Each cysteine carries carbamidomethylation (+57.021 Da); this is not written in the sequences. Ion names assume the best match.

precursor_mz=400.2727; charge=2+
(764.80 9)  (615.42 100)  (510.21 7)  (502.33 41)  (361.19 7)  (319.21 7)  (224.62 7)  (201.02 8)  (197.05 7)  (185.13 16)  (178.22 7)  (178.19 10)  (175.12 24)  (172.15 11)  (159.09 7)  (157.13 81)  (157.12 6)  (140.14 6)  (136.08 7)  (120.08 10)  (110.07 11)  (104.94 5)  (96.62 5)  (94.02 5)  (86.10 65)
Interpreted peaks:
y1	175.12
y4	502.33
y5	615.42
b2	185.13
a2	157.13
imm(L/I)	86.10
Proposed sequence: AILTLLR
Match probability: 90%
Explained intensity: 70%
Backbone bonds with an ion: 3 of 6
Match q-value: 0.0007
Organism: Homo sapiens

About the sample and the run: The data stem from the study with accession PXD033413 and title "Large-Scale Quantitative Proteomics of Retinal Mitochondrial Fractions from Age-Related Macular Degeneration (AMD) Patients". Species of origin: Homo sapiens. The sample: material: retinal pigment epithelium, organelle-enriched fraction; clinical group: no AMD (Minnesota Grading System stage 1). Proteolysis: trypsin. The mass spectrometer was Orbitrap Fusion Lumos.